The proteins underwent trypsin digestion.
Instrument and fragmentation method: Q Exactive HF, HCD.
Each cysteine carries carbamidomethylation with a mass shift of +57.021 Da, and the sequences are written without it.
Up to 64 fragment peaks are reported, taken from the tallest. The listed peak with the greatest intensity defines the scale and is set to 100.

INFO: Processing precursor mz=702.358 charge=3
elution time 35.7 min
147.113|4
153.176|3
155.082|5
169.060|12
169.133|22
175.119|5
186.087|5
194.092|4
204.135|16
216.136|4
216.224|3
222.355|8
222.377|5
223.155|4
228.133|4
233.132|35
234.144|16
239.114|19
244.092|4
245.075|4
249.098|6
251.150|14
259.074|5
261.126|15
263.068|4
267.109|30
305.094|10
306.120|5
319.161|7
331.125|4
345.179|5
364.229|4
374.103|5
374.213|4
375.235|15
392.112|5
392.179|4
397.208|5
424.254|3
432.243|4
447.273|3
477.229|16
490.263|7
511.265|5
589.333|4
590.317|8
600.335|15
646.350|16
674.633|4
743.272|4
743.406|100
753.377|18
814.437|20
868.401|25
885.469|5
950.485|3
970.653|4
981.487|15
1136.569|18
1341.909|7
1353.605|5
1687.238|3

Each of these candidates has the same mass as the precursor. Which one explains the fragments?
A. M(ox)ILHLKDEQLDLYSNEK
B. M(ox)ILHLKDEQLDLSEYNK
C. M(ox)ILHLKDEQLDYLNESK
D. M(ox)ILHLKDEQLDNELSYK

Best fit: C

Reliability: secure
Peak assignments:
* 147.113 = y1
* 234.144 = y2
* 477.229 = y4
* 239.114 = y4++
* 590.317 = y5
* 753.377 = y6
* 868.401 = y7
* 981.487 = y8
* 1353.605 = y11
* 261.126 = b2
* 374.213 = b3
* 511.265 = b4
* 216.136 = y2-H2O
* 345.179 = y3-H2O
* 447.273 = b4-CH4SO
* 233.132 = a2
* 331.125 = int NES
* 392.179 = int LDY